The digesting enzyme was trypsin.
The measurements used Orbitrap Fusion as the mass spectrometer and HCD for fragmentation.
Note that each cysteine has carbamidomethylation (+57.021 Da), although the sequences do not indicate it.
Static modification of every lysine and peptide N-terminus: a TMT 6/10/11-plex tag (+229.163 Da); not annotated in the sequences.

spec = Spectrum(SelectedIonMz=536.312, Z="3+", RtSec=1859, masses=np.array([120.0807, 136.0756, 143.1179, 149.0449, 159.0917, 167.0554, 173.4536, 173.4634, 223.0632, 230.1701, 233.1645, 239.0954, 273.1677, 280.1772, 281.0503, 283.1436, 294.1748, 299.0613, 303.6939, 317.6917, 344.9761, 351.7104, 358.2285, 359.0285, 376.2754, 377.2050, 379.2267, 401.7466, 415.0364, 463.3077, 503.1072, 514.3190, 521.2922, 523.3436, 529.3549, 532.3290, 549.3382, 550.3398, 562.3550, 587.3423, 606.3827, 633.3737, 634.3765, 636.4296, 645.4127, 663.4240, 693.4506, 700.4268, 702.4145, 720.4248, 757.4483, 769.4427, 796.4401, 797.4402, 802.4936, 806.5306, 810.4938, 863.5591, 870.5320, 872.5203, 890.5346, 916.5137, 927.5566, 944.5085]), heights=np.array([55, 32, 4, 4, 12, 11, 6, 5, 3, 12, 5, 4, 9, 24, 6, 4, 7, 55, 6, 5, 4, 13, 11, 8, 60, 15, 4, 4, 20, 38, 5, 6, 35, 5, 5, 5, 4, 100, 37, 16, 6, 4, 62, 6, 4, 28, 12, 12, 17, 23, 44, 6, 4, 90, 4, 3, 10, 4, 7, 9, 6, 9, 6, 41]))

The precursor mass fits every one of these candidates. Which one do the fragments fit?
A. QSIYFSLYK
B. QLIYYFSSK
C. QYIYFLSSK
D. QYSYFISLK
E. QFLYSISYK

Answer: C (QYIYFLSSK). Totals of matched b and y ions: 2 for A, 4 for B, 10 for C, 3 for D and 2 for E.

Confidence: firm, 99%
Ions assigned:
120.0807,Imm-F
136.0756,Imm-Y
230.1701,intact tag
358.2285,b(1)
376.2754,y(1)
463.3077,y(2)
521.2922,b(2)
532.3290,y(3)-H2O
550.3398,y(3)
606.3827,a(3)
634.3765,b(3)
645.4127,y(4)-H2O
663.4240,y(4)
769.4427,a(4)
797.4402,b(4)
810.4938,y(5)
916.5137,a(5)
944.5085,b(5)